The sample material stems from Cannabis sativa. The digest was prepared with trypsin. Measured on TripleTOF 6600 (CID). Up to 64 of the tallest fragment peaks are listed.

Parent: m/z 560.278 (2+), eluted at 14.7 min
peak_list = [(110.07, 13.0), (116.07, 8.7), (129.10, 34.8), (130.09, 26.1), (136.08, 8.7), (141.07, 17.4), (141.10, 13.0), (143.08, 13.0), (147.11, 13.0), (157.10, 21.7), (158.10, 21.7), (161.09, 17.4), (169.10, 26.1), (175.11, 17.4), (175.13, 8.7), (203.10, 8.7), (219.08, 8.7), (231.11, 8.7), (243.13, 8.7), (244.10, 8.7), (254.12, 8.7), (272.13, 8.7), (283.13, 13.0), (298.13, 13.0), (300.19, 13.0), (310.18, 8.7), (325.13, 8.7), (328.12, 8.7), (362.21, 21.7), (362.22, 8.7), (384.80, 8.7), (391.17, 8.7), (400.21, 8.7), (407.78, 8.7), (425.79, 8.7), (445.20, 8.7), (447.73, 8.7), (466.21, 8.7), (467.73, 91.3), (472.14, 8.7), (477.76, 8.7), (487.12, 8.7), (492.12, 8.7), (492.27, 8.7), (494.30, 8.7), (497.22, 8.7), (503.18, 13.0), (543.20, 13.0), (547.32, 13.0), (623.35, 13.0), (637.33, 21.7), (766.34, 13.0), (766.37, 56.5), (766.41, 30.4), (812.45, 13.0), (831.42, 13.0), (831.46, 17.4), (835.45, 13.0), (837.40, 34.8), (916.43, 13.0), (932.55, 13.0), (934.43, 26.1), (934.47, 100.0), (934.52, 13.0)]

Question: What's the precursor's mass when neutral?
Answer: 1118.541 Da, i.e. (m/z − 1.00728) × 2.

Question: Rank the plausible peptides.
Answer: NAPAEFQNTK
Confidence: 99%

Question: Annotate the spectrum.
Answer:
y1-18: 129.10
y1-17: 130.09
b3: 283.13
y3: 362.21
y8^2: 467.73
y5: 637.33
y6: 766.37
y7: 837.40
y8: 934.47

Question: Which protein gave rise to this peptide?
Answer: 33 kDa subunit of oxygen evolving system of photosystem II (A0A803PF68), residues 453 to 462 (not unique: other genes encoding it, 1).

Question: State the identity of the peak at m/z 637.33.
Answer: m/z 637.33 is due to y5, that is, the last 5 residues (FQNTK), charge 1+.